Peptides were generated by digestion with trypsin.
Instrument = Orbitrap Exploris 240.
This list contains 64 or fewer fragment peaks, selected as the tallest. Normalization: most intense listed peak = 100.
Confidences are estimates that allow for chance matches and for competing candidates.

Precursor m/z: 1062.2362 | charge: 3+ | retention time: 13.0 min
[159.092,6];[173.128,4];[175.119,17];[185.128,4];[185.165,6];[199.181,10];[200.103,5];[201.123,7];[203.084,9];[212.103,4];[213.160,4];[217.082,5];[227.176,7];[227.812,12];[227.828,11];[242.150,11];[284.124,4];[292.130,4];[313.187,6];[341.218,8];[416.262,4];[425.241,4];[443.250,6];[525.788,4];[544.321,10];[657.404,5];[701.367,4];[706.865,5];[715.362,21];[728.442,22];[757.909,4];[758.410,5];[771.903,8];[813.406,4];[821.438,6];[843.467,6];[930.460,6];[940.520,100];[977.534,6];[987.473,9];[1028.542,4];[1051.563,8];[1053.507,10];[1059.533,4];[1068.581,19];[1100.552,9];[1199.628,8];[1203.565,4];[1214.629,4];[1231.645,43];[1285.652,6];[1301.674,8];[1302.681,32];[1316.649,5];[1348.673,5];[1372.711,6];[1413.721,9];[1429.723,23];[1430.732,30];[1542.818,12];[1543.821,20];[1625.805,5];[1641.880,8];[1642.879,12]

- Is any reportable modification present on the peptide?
  No, there is none to report.

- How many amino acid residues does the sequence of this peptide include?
  Peptide length = 29 residues.

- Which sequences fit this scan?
  LLSEPEFKDLEAGIVIQAYQPDALGAIQR 99%

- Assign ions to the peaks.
    173.128 int(LS-CO)
  175.119 y1
  185.128 int(AL)
  185.165 int(IV-CO)
  199.181 a2
  200.103 int(QA)
  201.123 int(LS)
  213.160 int(IV)
  217.082 int(SE)
  227.176 b2
  242.150 int(IQ)
  284.124 int(PDA)
  292.130 int(YQ)
  313.187 int(IQA)
  341.218 int(VIQ)
  416.262 y3
  425.241 b4-H2O
  443.250 b4
  525.788 y10-H2O^2
  544.321 y5
  657.404 y6
  706.865 y13-H2O^2
  715.362 b13^2
  728.442 y7
  771.903 b14^2
  821.438 b15^2
  843.467 y8
  940.520 y9
  977.534 b18^2
  1051.563 y10-NH3
  1059.533 b9
  1068.581 y10
  1214.629 y11-NH3
  1231.645 y11
  1285.652 y12-NH3
  1301.674 b11
  1302.681 y12
  1372.711 b12
  1413.721 y13-NH3
  1429.723 b13
  1430.732 y13
  1542.818 b14
  1543.821 y14
  1641.880 b15
  1642.879 y15